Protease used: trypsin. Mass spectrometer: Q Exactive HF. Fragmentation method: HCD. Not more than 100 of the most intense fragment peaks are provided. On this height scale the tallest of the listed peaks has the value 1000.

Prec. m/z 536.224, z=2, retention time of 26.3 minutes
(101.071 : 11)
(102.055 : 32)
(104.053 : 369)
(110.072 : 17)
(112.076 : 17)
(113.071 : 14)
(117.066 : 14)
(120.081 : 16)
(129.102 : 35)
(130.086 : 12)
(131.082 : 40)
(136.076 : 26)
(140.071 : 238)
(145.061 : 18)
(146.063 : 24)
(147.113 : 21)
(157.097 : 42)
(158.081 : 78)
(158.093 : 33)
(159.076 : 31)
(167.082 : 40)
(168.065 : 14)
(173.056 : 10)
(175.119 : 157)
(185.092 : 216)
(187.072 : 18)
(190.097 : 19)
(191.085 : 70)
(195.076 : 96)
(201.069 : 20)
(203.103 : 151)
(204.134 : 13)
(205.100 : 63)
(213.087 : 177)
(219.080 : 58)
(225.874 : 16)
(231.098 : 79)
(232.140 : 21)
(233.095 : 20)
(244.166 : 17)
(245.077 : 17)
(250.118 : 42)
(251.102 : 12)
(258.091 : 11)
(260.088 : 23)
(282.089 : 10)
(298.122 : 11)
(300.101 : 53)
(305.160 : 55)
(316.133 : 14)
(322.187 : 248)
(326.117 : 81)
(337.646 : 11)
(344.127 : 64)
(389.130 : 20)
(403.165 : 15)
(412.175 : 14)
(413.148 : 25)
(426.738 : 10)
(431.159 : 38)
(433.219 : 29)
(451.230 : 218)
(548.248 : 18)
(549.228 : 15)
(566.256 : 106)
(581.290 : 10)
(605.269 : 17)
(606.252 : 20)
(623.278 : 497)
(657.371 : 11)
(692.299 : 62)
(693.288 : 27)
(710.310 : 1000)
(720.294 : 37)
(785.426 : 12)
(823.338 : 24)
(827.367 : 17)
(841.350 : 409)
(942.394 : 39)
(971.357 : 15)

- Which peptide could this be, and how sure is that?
  ETMSGDEFR [0.99]

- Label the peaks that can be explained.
  175.119 (y1), 322.187 (y2), 451.230 (y3), 566.256 (y4), 623.278 (y5), 710.310 (y6), 841.350 (y7), 942.394 (y8), 231.098 (b2), 158.093 (y1-NH3), 305.160 (y2-NH3), 433.219 (y3-H2O), 548.248 (y4-H2O), 549.228 (y4-NH3), 605.269 (y5-H2O), 606.252 (y5-NH3), 692.299 (y6-H2O), 693.288 (y6-NH3), 823.338 (y7-H2O), 412.175 (y7-H2O 2+), 213.087 (b2-H2O), 344.127 (b3-H2O), 431.159 (b4-H2O), 102.055 (a1), 203.103 (a2), 117.066 (int SG-CO), 145.061 (int SG), 173.056 (int GD), 191.085 (int MS-CO), 201.069 (int MS-H2O), 205.100 (int TM-CO), 219.080 (int MS), 233.095 (int TM), 245.077 (int DE), 260.088 (int SGD), 389.130 (int SGDE), 104.053 (imm M), 120.081 (imm F)